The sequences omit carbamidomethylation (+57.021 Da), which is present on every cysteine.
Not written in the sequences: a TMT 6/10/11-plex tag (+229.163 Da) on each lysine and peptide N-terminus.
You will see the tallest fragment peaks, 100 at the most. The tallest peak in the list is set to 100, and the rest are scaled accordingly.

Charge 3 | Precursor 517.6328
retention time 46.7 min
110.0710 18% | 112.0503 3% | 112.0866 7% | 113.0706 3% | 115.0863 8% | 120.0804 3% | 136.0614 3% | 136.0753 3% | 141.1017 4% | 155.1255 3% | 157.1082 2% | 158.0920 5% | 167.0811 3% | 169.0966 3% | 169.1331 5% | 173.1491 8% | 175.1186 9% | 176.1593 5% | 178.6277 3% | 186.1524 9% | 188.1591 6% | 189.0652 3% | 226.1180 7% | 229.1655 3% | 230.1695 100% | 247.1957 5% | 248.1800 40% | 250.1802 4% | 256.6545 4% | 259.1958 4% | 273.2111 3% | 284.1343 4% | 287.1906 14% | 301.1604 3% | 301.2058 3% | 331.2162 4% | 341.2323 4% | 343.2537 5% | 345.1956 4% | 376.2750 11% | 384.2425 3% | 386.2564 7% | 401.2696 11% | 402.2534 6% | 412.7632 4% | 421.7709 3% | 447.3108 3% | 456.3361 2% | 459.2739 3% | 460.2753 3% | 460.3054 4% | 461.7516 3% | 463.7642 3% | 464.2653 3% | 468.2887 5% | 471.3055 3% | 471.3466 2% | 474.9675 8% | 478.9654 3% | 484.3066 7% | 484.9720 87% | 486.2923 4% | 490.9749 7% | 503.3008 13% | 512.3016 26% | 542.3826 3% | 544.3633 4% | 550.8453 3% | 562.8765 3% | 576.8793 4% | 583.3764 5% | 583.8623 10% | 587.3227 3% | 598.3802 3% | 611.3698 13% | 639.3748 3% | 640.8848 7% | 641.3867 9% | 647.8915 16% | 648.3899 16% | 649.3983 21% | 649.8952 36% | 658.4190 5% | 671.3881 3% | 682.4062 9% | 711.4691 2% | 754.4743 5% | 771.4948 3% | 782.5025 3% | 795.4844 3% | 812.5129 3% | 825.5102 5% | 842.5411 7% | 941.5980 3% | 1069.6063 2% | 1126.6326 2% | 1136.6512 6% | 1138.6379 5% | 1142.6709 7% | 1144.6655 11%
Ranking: {"GPQVALKGS(ph)R": "99%"}
PTMs: phosphorylation on S9; Monoisotopic mass: 1549.8747 Da; Bonds covered: 8 of 9; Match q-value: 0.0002; Protein match: Neuroblast differentiation-associated protein AHNAK (AHNAK, Q09666); Protein positions: 531-540; Organism: Homo sapiens; Residues the ladder does not order: G8-S9
What each peak is:
| m/z | ion |
|---|---|
| 112.0866 | immonium R-NH3 |
| 157.1082 | y1-H2O |
| 158.0920 | y1-NH3 |
| 175.1186 | y1 |
| 230.1695 | tag ion |
| 259.1958 | a1 |
| 287.1906 | b1 |
| 301.1604 | y3-H3PO4 |
| 384.2425 | b2 |
| 386.2564 | y5-H3PO4++ |
| 421.7709 | y6-H3PO4++ |
| 461.7516 | y6-H2O++ |
| 471.3055 | y7-H3PO4++ |
| 484.3066 | a3 |
| 484.9720 | parent-H3PO4+++ |
| 512.3016 | b3 |
| 542.3826 | internal-ALK |
| 576.8793 | b7++ |
| 583.3764 | a4 |
| 583.8623 | y9-H3PO4++ |
| 611.3698 | b4 |
| 658.4190 | y4-H3PO4 |
| 682.4062 | b5 |
| 771.4948 | y5-H3PO4 |
| 795.4844 | b6 |
| 842.5411 | y6-H3PO4 |
| 941.5980 | y7-H3PO4 |

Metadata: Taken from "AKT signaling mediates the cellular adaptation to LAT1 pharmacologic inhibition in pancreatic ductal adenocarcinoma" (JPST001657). Species: Homo sapiens. Enzymatic digestion was performed using trypsin. These spectra were measured on Q Exactive.